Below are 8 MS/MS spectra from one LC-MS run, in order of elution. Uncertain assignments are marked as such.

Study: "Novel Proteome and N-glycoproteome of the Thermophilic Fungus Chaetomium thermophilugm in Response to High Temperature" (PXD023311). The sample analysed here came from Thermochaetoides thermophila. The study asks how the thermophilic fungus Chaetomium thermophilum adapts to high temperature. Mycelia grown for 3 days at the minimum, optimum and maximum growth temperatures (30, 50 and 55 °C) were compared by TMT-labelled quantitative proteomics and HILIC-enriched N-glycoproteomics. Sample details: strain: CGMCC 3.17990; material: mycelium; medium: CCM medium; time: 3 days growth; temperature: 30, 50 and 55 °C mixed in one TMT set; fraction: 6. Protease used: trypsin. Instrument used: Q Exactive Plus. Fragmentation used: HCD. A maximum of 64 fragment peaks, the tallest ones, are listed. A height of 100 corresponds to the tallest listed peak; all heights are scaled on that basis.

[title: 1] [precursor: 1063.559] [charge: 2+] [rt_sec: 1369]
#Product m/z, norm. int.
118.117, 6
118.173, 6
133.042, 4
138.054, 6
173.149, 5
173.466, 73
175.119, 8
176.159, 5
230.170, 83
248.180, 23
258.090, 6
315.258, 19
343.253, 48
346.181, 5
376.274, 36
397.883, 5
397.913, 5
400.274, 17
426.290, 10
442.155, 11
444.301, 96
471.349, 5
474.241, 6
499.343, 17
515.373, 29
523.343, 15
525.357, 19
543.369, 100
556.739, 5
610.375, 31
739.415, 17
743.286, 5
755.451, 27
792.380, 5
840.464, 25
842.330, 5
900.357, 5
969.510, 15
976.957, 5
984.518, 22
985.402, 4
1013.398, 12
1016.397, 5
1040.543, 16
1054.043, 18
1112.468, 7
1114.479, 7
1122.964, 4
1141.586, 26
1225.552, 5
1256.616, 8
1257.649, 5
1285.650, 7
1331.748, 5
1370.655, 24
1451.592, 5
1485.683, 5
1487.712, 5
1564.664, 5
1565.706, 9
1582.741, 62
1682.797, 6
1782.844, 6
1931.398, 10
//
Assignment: (+229.16)-LTVPDNDTAETESFK(+229.16) isolated at M+1 [0.99]
Chemical formula: C87[13C]8H151N19[15N]2O33
Theoretical neutral mass: 2124.0992 Da
Bonds covered: 14 of 14
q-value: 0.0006
Taxon: Chaetomium thermophilum
Residues whose order the peaks leave open: none
Peak labels: y1 = 376.274 | y2 = 523.343 | y3 = 610.375 | y4 = 739.415 | y5 = 840.464 | y6 = 969.510 | y7 = 1040.543 | y8 = 1141.586 | y9 = 1256.616 | y10 = 1370.655 | y11 = 1485.683 | y12 = 1582.741 | y14 = 1782.844 | b1 = 343.253 | b2 = 444.301 | b3 = 543.369 | b5 = 755.451 | b7 = 984.518 | b10 = 1285.650 | y12-NH3 = 1565.706 | b2-H2O = 426.290 | b3-H2O = 525.357 | a1 = 315.258 | a3 = 515.373 | a10 = 1257.649 | prec-H2O++ = 1054.043 | int PDND = 442.155 | tag ion = 230.170

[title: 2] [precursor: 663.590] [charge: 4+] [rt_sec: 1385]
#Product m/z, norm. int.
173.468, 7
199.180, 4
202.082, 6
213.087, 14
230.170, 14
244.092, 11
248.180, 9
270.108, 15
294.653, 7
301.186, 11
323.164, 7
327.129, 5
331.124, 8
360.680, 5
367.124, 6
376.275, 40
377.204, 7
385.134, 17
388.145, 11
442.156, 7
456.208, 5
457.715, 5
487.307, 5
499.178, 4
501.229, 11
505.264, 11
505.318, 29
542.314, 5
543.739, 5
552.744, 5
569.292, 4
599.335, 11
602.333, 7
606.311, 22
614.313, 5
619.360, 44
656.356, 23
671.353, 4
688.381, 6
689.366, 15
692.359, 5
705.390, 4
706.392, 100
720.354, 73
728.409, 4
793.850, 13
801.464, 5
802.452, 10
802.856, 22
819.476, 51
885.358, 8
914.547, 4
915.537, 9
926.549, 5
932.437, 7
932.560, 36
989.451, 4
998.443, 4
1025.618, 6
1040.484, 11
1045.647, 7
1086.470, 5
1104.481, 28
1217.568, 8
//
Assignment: (+229.16)-M(+15.99)QTGGPDGDLGSNEILLSNEK(+229.16) isolated at M+2 [0.95]
Chemical formula: C105[13C]8H187N27[15N]2O41S
Theoretical neutral mass: 2648.3369 Da
Bonds covered: 16 of 20
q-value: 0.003
Taxon: Chaetomium thermophilum
Residues whose order the peaks leave open: P6-D7, S12-E14
Peak labels: y1 = 376.275 | y2 = 505.318 | y3 = 619.360 | y4 = 706.392 | y5 = 819.476 | y6 = 932.560 | y7 = 1045.647 | y10++ = 688.381 | b1 = 377.204 | b2 = 505.264 | b3 = 606.311 | b5 = 720.354 | b7 = 932.437 | b8 = 989.451 | b9 = 1104.481 | b10 = 1217.568 | y2-H2O = 487.307 | y3-NH3 = 602.333 | y4-NH3 = 689.366 | y5-H2O = 801.464 | y5-NH3 = 802.452 | y6-H2O = 914.547 | y6-NH3 = 915.537 | b3-CH4SO = 542.314 | b4-CH4SO = 599.335 | b5-CH4SO = 656.356 | b9-CH4SO = 1040.484 | b9-H2O = 1086.470 | a5 = 692.359 | int SN = 202.082 | int PD = 213.087 | int NE = 244.092 | int GPD = 270.108 | int GGPD = 327.129 | int SNE = 331.124 | int PDGD = 385.134 | int GSNE = 388.145 | tag ion = 230.170

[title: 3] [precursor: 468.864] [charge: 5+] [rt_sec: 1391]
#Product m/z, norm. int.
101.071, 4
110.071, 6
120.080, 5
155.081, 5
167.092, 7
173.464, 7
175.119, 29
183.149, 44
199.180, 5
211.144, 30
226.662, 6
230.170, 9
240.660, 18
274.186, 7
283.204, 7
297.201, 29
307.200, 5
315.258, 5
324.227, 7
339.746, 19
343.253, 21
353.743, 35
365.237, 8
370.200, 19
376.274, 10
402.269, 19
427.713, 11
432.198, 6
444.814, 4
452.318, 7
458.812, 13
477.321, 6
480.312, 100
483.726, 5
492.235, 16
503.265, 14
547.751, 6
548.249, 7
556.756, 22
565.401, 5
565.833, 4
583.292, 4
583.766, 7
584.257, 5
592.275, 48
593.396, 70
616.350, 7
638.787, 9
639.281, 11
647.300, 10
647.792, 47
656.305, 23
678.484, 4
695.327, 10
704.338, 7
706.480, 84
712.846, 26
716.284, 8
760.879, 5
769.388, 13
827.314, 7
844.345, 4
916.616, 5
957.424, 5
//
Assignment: (+229.16)-IHLIPLLQAEEDRDH(+57.02)VR [0.60]; or (+229.16)-IHLIPLLQAEEDRD(+57.02)HVR [0.15]; or something unlisted [0.25]
Same sequence; the site is what is uncertain.
Peak labels for the first candidate: y1 = 175.119 | y2 = 274.186 | y4 = 583.292 | y5++ = 370.200 | y6++ = 427.713 | y7++ = 492.235 | y8++ = 556.756 | y9++ = 592.275 | y10++ = 656.305 | y11++ = 712.846 | y12++ = 769.388 | b1 = 343.253 | b2 = 480.312 | b2++ = 240.660 | b3 = 593.396 | b3++ = 297.201 | b4 = 706.480 | b4++ = 353.743 | b5++ = 402.269 | b6 = 916.616 | b6++ = 458.812 | y7-NH3++ = 483.726 | y8-H2O++ = 547.751 | y9-NH3++ = 583.766 | y10-H2O++ = 647.300 | y10-NH3++ = 647.792 | y11-NH3++ = 704.338 | y12-NH3++ = 760.879 | a1 = 315.258 | a2 = 452.318 | a3 = 565.401 | a4 = 678.484 | int IP-CO = 183.149 | int IP = 211.144 | int LIP = 324.227 | imm. Q = 101.071 | imm. H = 110.071 | tag ion = 230.170 | y8-H2O++ isotope = 548.249

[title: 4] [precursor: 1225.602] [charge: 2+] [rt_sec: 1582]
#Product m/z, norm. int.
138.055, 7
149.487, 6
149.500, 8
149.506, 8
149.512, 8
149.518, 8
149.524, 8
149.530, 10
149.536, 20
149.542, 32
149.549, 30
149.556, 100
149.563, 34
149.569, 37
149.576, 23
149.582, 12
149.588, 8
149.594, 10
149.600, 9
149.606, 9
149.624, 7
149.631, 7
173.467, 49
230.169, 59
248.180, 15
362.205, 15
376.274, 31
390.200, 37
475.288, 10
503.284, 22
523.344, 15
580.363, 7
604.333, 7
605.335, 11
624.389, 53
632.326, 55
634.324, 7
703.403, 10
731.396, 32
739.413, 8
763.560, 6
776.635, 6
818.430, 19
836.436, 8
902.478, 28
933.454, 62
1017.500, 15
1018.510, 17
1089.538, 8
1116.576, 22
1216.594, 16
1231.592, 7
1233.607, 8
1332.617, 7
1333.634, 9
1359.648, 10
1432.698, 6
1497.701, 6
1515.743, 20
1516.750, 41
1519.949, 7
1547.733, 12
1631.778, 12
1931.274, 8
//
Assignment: (+229.16)-C(+57.02)IEVSN(+0.98)GVQDVDYDTFK(+229.16) isolated at M+2 [0.90]
Chemical formula: C101[13C]8H168N22[15N]2O37S
Theoretical neutral mass: 2447.1932 Da
Bonds covered: 15 of 16
Taxon: Chaetomium thermophilum
Residues whose order the peaks leave open: G7-V8
Peak labels: y1 = 376.274 | y2 = 523.344 | y3 = 624.389 | y4 = 739.413 | y5 = 902.478 | y6 = 1017.500 | y7 = 1116.576 | y8 = 1231.592 | y9 = 1359.648 | y11 = 1515.743 | b1 = 390.200 | b2 = 503.284 | b3 = 632.326 | b4 = 731.396 | b5 = 818.430 | b6 = 933.454 | b8 = 1089.538 | b10 = 1332.617 | a1 = 362.205 | a2 = 475.288 | a3 = 604.333 | a4 = 703.403 | tag ion = 230.169 | a3 isotope = 605.335 | y6 isotope = 1018.510 | y11 isotope = 1516.750

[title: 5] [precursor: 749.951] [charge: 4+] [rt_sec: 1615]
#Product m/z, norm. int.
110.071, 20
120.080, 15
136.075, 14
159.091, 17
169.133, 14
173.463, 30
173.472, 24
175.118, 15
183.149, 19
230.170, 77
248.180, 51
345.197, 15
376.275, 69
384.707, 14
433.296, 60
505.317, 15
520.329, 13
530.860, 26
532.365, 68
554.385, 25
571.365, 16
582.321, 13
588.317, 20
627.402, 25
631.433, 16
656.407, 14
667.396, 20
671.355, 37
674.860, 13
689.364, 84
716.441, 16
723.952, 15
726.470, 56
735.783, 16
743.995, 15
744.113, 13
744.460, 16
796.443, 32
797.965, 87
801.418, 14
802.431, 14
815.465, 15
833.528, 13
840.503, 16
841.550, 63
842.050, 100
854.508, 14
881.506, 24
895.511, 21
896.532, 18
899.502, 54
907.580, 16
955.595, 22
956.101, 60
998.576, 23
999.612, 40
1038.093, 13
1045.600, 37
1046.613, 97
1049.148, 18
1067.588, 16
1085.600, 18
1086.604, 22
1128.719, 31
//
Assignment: (+229.16)-ADTATPIVSPMPVK(+229.16)PVVTTVVGK(+229.16) isolated at M+2 [0.99]
Chemical formula: C128[13C]12H239N28[15N]3O37S
Theoretical neutral mass: 2993.7808 Da
Bonds covered: 12 of 22
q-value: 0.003
Taxon: Chaetomium thermophilum
Residues whose order the peaks leave open: A1-A4, P6-I7, P10-M11, P12-K14, P15-V17
Peak labels: y1 = 376.275 | y2 = 433.296 | y3 = 532.365 | y4 = 631.433 | y6 = 833.528 | y9 = 1128.719 | y12++ = 841.550 | y14++ = 955.595 | b4 = 588.317 | b5 = 689.364 | b7 = 899.502 | b8 = 998.576 | b9 = 1085.600 | b5-H2O = 671.355 | b9-H2O = 1067.588 | int PVK(+229.16) = 554.385 | tag ion = 230.170 | y12++ isotope = 842.050 | y14++ isotope = 956.101 | b9 isotope = 1086.604

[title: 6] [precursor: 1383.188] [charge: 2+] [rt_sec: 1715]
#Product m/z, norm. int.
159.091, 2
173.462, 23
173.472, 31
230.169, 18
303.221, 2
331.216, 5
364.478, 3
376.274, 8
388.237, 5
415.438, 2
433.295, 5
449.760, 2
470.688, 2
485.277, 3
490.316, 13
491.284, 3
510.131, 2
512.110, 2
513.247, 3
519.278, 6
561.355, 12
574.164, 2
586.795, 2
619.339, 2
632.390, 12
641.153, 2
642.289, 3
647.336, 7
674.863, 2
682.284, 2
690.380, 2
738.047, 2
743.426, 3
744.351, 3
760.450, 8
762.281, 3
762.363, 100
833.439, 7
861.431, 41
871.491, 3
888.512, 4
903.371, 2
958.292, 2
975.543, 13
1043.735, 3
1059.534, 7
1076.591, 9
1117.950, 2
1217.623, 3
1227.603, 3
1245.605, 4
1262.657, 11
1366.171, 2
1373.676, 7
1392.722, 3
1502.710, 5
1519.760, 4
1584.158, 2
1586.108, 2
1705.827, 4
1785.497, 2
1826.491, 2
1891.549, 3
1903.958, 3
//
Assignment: (+229.16)-TGMQDVPTWQEWTSQQAAGGK(+229.16) isolated at M+1 [0.99]
Chemical formula: C115[13C]8H188N30[15N]2O38S
Theoretical neutral mass: 2763.3692 Da
Bonds covered: 19 of 20
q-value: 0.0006
Taxon: Chaetomium thermophilum
Residues whose order the peaks leave open: P7-T8
Peak labels: y1 = 376.274 | y2 = 433.295 | y3 = 490.316 | y4 = 561.355 | y5 = 632.390 | y6 = 760.450 | y7 = 888.512 | y8 = 975.543 | y9 = 1076.591 | y10 = 1262.657 | y12 = 1519.760 | y13 = 1705.827 | y15 = 1903.958 | b1 = 331.216 | b2 = 388.237 | b3 = 519.278 | b4 = 647.336 | b5 = 762.363 | b6 = 861.431 | b8 = 1059.534 | b9 = 1245.605 | b10 = 1373.676 | b11 = 1502.710 | y6-NH3 = 743.426 | y7-NH3 = 871.491 | b5-H2O = 744.351 | b9-H2O = 1227.603 | a1 = 303.221 | a3 = 491.284 | a4 = 619.339 | a6 = 833.439 | int PTWQ = 513.247 | int PTWQE = 642.289 | imm. W = 159.091 | tag ion = 230.169

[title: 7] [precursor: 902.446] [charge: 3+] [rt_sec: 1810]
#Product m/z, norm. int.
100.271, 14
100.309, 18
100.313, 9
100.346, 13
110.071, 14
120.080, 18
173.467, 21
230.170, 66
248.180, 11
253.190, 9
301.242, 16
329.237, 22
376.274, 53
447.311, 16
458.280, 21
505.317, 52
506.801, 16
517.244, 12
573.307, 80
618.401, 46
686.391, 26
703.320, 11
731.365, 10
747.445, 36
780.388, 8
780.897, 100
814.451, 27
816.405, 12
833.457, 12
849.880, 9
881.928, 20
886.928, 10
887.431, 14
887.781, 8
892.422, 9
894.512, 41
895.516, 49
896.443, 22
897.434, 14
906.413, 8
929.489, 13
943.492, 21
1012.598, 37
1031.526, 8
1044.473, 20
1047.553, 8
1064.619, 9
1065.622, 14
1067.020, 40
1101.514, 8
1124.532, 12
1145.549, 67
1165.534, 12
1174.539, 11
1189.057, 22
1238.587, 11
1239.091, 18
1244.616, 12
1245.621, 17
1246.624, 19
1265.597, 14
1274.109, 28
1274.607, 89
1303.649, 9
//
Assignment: no confident match

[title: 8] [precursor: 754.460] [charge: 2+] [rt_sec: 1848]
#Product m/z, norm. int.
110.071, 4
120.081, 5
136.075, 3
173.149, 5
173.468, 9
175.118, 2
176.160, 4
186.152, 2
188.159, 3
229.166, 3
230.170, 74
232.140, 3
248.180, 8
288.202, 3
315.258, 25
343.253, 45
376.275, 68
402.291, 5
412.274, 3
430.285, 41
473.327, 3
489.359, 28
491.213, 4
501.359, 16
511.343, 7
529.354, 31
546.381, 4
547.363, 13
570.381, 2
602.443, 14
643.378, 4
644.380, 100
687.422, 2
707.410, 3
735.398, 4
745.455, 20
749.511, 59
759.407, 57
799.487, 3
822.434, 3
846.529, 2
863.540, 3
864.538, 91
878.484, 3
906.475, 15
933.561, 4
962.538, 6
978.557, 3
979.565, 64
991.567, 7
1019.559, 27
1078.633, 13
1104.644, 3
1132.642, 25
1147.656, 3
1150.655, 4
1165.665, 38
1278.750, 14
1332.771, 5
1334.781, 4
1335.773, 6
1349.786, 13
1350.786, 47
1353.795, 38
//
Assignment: (+229.16)-LSVN(+0.98)DFLIK(+229.16) [0.99]
Chemical formula: C65[13C]8H120N12[15N]2O19
Theoretical neutral mass: 1506.9063 Da
Bonds covered: 8 of 8
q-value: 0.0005
Taxon: Chaetomium thermophilum
Residues whose order the peaks leave open: none
Peak labels: y1 = 376.275 | y2 = 489.359 | y3 = 602.443 | y4 = 749.511 | y5 = 864.538 | y6 = 979.565 | y7 = 1078.633 | y8 = 1165.665 | b1 = 343.253 | b2 = 430.285 | b3 = 529.354 | b4 = 644.380 | b5 = 759.407 | b6 = 906.475 | b7 = 1019.559 | b8 = 1132.642 | y5-H2O = 846.529 | y6-NH3 = 962.538 | y8-H2O = 1147.656 | b2-H2O = 412.274 | b3-H2O = 511.343 | a1 = 315.258 | a2 = 402.291 | a3 = 501.359 | a6 = 878.484 | a7 = 991.567 | a8 = 1104.644 | prec-H2O++ = 745.455 | int N(+0.98)DFL = 491.213 | imm. F = 120.081 | tag ion = 230.170